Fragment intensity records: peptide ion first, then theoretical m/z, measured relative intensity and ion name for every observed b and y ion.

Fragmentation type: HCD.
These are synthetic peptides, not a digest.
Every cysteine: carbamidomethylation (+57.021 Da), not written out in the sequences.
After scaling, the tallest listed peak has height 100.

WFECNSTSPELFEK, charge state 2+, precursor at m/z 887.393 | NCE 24
- m/z: 147.113; Int: 33 [y1]
- m/z: 276.155; Int: 33 [y2]
- m/z: 334.155; Int: 67 [b2]
- m/z: 423.224; Int: 60 [y3]
- m/z: 463.198; Int: 47 [b3]
- m/z: 536.308; Int: 27 [y4]
- m/z: 623.228; Int: 13 [b4]
- m/z: 720.819; Int: 20 [y12++]
- m/z: 737.271; Int: 13 [b5]
- m/z: 762.403; Int: 100 [y6]
- m/z: 794.353; Int: 7 [y13++]
- m/z: 849.435; Int: 80 [y7]
- m/z: 950.483; Int: 47 [y8]
- m/z: 1012.383; Int: 13 [b8]
- m/z: 1037.515; Int: 60 [y9]
- m/z: 1151.558; Int: 47 [y10]
- m/z: 1311.589; Int: 73 [y11]
- m/z: 1440.631; Int: 73 [y12]

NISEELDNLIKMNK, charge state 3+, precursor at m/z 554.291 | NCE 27
- m/z: 147.113; Int: 3 [y1]
- m/z: 228.134; Int: 12 [b2]
- m/z: 261.156; Int: 4 [y2]
- m/z: 392.196; Int: 4 [y3]
- m/z: 430.755; Int: 1 [y7++]
- m/z: 488.268; Int: 3 [y8++]
- m/z: 520.291; Int: 5 [y4]
- m/z: 544.810; Int: 6 [y9++]
- m/z: 609.332; Int: 10 [y10++]
- m/z: 633.375; Int: 3 [y5]
- m/z: 673.853; Int: 7 [y11++]
- m/z: 717.369; Int: 100 [y12++]
- m/z: 773.911; Int: 4 [y13++]
- m/z: 860.502; Int: 3 [y7]
- m/z: 975.529; Int: 4 [y8]
- m/z: 1217.656; Int: 1 [y10]

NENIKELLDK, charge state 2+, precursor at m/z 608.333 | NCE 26
- m/z: 147.113; Int: 45 [y1]
- m/z: 244.093; Int: 74 [b2]
- m/z: 262.140; Int: 66 [y2]
- m/z: 358.136; Int: 39 [b3]
- m/z: 375.224; Int: 20 [y3]
- m/z: 471.220; Int: 29 [b4]
- m/z: 486.790; Int: 83 [y8++]
- m/z: 488.308; Int: 28 [y4]
- m/z: 551.311; Int: 43 [y9++]
- m/z: 617.350; Int: 43 [y5]
- m/z: 728.357; Int: 21 [b6]
- m/z: 745.445; Int: 97 [y6]
- m/z: 841.441; Int: 27 [b7]
- m/z: 858.529; Int: 43 [y7]
- m/z: 954.525; Int: 34 [b8]
- m/z: 972.572; Int: 100 [y8]
- m/z: 1069.552; Int: 47 [b9]

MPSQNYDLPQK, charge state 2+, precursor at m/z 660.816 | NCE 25
- m/z: 147.113; Int: 9 [y1]
- m/z: 229.101; Int: 9 [b2]
- m/z: 275.171; Int: 4 [y2]
- m/z: 316.133; Int: 4 [b3]
- m/z: 372.224; Int: 47 [y3]
- m/z: 444.191; Int: 4 [b4]
- m/z: 485.308; Int: 31 [y4]
- m/z: 546.770; Int: 7 [y9++]
- m/z: 558.234; Int: 4 [b5]
- m/z: 595.296; Int: 100 [y10++]
- m/z: 600.335; Int: 7 [y5]
- m/z: 721.297; Int: 4 [b6]
- m/z: 763.398; Int: 9 [y6]
- m/z: 836.324; Int: 24 [b7]
- m/z: 877.441; Int: 18 [y7]
- m/z: 949.408; Int: 20 [b8]
- m/z: 1005.500; Int: 9 [y8]
- m/z: 1092.532; Int: 29 [y9]
- m/z: 1174.520; Int: 2 [b10]
- m/z: 1189.585; Int: 16 [y10]

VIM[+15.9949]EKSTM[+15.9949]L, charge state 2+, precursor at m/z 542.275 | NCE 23
- m/z: 132.102; Int: 3 [y1]
- m/z: 213.160; Int: 40 [b2]
- m/z: 279.137; Int: 7 [y2]
- m/z: 360.195; Int: 14 [b3]
- m/z: 380.185; Int: 2 [y3]
- m/z: 436.199; Int: 24 [y7++]
- m/z: 467.217; Int: 2 [y4]
- m/z: 476.728; Int: 27 [b8++]
- m/z: 489.238; Int: 4 [b4]
- m/z: 492.741; Int: 33 [y8++]
- m/z: 595.312; Int: 6 [y5]
- m/z: 617.333; Int: 2 [b5]
- m/z: 704.365; Int: 2 [b6]
- m/z: 724.355; Int: 23 [y6]
- m/z: 805.412; Int: 5 [b7]
- m/z: 871.390; Int: 100 [y7]
- m/z: 952.448; Int: 6 [b8]
- m/z: 984.474; Int: 5 [y8]

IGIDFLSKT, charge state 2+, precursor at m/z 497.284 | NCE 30
- m/z: 120.066; Int: 12 [y1]
- m/z: 171.113; Int: 27 [b2]
- m/z: 248.160; Int: 13 [y2]
- m/z: 284.197; Int: 5 [b3]
- m/z: 335.193; Int: 26 [y3]
- m/z: 399.224; Int: 8 [b4]
- m/z: 412.232; Int: 4 [y7++]
- m/z: 448.277; Int: 13 [y4]
- m/z: 546.292; Int: 14 [b5]
- m/z: 595.345; Int: 26 [y5]
- m/z: 659.376; Int: 2 [b6]
- m/z: 710.372; Int: 45 [y6]
- m/z: 823.456; Int: 21 [y7]
- m/z: 880.477; Int: 100 [y8]

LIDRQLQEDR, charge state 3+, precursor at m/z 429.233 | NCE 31
- m/z: 175.119; Int: 24 [y1]
- m/z: 227.175; Int: 4 [b2]
- m/z: 290.146; Int: 16 [y2]
- m/z: 419.188; Int: 11 [y3]
- m/z: 472.749; Int: 33 [y7++]
- m/z: 498.303; Int: 3 [b4]
- m/z: 530.263; Int: 100 [y8++]
- m/z: 547.247; Int: 12 [y4]
- m/z: 586.805; Int: 78 [y9++]
- m/z: 626.362; Int: 7 [b5]
- m/z: 660.331; Int: 5 [y5]
- m/z: 739.446; Int: 2 [b6]
- m/z: 788.390; Int: 6 [y6]

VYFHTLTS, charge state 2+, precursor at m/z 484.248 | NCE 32
- m/z: 106.050; Int: 100 [y1]
- m/z: 207.098; Int: 86 [y2]
- m/z: 263.139; Int: 36 [b2]
- m/z: 547.266; Int: 17 [b4]
- m/z: 558.288; Int: 26 [y5]
- m/z: 648.314; Int: 50 [b5]
- m/z: 705.357; Int: 45 [y6]
- m/z: 761.398; Int: 27 [b6]
- m/z: 868.420; Int: 20 [y7]

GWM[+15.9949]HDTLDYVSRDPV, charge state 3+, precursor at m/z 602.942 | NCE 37
- m/z: 118.086; Int: 2 [y1]
- m/z: 215.139; Int: 22 [y2]
- m/z: 244.108; Int: 7 [b2]
- m/z: 330.166; Int: 6 [y3]
- m/z: 336.687; Int: 1 [y6++]
- m/z: 372.642; Int: 2 [b6++]
- m/z: 486.267; Int: 5 [y4]
- m/z: 486.698; Int: 3 [b8++]
- m/z: 528.202; Int: 2 [b4]
- m/z: 573.299; Int: 100 [y5]
- m/z: 643.229; Int: 8 [b5]
- m/z: 672.367; Int: 48 [y6]
- m/z: 744.277; Int: 11 [b6]
- m/z: 796.844; Int: 4 [b13++]
- m/z: 835.431; Int: 21 [y7]
- m/z: 857.361; Int: 5 [b7]
- m/z: 950.458; Int: 17 [y8]
- m/z: 972.388; Int: 18 [b8]
- m/z: 1135.451; Int: 6 [b9]

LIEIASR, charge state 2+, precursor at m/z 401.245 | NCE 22
- m/z: 227.175; Int: 25 [b2]
- m/z: 262.151; Int: 2 [y2]
- m/z: 333.188; Int: 8 [y3]
- m/z: 344.703; Int: 3 [y6++]
- m/z: 356.218; Int: 6 [b3]
- m/z: 446.272; Int: 16 [y4]
- m/z: 575.315; Int: 100 [y5]
- m/z: 688.399; Int: 8 [y6]

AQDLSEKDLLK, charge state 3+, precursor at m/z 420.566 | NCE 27
- m/z: 147.113; Int: 44 [y1]
- m/z: 200.103; Int: 32 [b2]
- m/z: 260.197; Int: 11 [y2]
- m/z: 308.705; Int: 3 [y5++]
- m/z: 315.130; Int: 6 [b3]
- m/z: 373.226; Int: 1 [y6++]
- m/z: 373.281; Int: 19 [y3]
- m/z: 416.742; Int: 39 [y7++]
- m/z: 444.209; Int: 1 [b8++]
- m/z: 473.284; Int: 30 [y8++]
- m/z: 488.308; Int: 11 [y4]
- m/z: 530.798; Int: 100 [y9++]
- m/z: 594.827; Int: 22 [y10++]
- m/z: 616.403; Int: 10 [y5]
- m/z: 745.445; Int: 8 [y6]
- m/z: 832.477; Int: 24 [y7]
- m/z: 945.562; Int: 3 [y8]
- m/z: 1000.495; Int: 1 [b9]

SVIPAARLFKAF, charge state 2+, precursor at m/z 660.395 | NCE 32
- m/z: 166.086; Int: 7 [y1]
- m/z: 187.108; Int: 40 [b2]
- m/z: 237.123; Int: 6 [y2]
- m/z: 300.192; Int: 6 [b3]
- m/z: 365.218; Int: 3 [y3]
- m/z: 510.803; Int: 51 [y9++]
- m/z: 567.345; Int: 10 [y10++]
- m/z: 577.856; Int: 5 [b11++]
- m/z: 852.509; Int: 3 [y7]
- m/z: 923.546; Int: 7 [y8]
- m/z: 955.572; Int: 3 [b9]
- m/z: 1020.599; Int: 100 [y9]
- m/z: 1083.667; Int: 3 [b10]
- m/z: 1133.683; Int: 7 [y10]